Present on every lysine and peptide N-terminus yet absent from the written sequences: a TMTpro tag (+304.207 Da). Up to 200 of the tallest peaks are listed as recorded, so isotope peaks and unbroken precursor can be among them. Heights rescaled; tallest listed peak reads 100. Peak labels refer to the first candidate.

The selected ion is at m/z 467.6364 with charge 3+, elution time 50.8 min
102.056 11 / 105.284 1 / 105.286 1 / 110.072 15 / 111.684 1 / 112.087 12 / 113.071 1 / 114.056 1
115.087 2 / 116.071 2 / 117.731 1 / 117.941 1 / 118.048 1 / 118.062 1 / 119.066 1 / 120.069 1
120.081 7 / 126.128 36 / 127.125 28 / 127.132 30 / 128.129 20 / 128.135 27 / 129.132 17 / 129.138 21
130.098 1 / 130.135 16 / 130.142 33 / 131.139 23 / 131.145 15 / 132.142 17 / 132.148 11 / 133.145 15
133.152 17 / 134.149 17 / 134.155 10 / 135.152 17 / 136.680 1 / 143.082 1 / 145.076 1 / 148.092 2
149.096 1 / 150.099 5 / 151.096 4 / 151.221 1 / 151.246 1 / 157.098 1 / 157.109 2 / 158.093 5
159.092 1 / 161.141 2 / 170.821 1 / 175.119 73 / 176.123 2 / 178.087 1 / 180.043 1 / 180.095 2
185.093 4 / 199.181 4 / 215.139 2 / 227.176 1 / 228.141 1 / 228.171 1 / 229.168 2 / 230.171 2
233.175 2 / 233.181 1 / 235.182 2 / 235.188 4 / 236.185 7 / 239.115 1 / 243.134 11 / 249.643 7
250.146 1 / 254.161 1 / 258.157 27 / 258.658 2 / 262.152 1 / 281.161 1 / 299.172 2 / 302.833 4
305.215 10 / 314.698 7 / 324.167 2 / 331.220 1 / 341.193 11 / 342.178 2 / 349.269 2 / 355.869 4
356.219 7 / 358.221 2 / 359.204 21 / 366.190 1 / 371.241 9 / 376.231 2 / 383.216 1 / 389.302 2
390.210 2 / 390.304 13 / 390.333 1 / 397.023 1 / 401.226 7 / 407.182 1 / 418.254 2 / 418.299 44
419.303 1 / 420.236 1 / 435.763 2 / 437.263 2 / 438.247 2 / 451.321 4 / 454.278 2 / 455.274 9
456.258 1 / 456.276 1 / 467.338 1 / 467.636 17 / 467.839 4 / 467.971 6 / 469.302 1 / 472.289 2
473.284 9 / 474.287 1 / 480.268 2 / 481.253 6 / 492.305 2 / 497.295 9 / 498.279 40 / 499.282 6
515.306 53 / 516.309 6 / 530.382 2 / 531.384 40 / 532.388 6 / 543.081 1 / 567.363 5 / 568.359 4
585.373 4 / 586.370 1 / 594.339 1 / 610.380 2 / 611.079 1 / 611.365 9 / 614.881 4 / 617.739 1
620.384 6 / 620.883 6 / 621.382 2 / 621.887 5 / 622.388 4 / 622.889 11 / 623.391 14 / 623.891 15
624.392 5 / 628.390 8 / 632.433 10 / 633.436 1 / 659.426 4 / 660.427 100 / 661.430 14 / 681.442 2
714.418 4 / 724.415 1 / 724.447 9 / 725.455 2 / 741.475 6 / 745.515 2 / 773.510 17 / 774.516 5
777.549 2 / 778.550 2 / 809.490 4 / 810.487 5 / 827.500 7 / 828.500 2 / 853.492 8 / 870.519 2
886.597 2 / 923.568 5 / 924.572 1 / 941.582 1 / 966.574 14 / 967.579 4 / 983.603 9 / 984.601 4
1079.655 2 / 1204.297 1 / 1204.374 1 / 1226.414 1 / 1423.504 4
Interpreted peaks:
175.119: y1
331.220: y2
418.254: y3
515.306: y4
258.157: y4(2+)
628.390: y5
314.698: y5(2+)
741.475: y6
371.241: y6(2+)
870.519: y7
435.763: y7(2+)
983.603: y8
492.305: y8(2+)
418.299: b1
531.384: b2
660.427: b3
773.510: b4
886.597: b5
157.109: y1-H2O
158.093: y1-NH3
401.226: y3-NH3
497.295: y4-H2O
498.279: y4-NH3
249.643: y4-NH3(2+)
610.380: y5-H2O
611.365: y5-NH3
724.447: y6-NH3
853.492: y7-NH3
966.574: y8-NH3
390.304: a1
632.433: a3
745.515: a4
467.636: parent(3+)
157.098: internal PS-CO
185.093: internal PS
199.181: internal LL-CO
215.139: internal LE-CO
227.176: internal LL
243.134: internal LE
341.193: internal PSR
356.219: internal LEL
454.278: internal LPSR
469.302: internal LELL
102.056: imm. E
112.087: imm. R-NH3
305.215: cleaved tag
126.128: reporter ion
127.125: reporter ion
127.132: reporter ion
128.129: reporter ion
128.135: reporter ion
129.132: reporter ion
129.138: reporter ion
130.135: reporter ion
130.142: reporter ion
131.139: reporter ion
131.145: reporter ion
132.142: reporter ion
132.148: reporter ion
133.145: reporter ion
133.152: reporter ion
134.149: reporter ion
134.155: reporter ion
135.152: reporter ion
176.123: y1 isotope
250.146: y4-NH3(2+) isotope
258.658: y4(2+) isotope
419.303: b1 isotope
467.971: parent(3+) isotope
499.282: y4-NH3 isotope
516.309: y4 isotope
532.388: b2 isotope
633.436: a3 isotope
661.430: b3 isotope
725.455: y6-NH3 isotope
774.516: b4 isotope
967.579: y8-NH3 isotope
984.601: y8 isotope
Top hit: ILELLPSRR
ID confidence: 0.99
Also possible: none
Modified residues: only the fixed ones; Elemental formula: C57[13C]7H114N16[15N]2O16; Error: +2.7 ppm; Share of listed intensity explained: 76%; Bond coverage: 8 of 8; Source protein: rRNA methyltransferase 2, mitochondrial (Mrm2, Q9CPY0); Species: Mus musculus; Neutral mass: 1399.887 Da; Order not shown by the fragments: none

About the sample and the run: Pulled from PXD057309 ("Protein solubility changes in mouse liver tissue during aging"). Species sampled: Mus musculus. Sample details: run type: fraction series; material: liver; fraction: 15. Peptides were produced with trypsin as the protease. Instrument: Orbitrap Exploris 480 (fragmentation by HCD).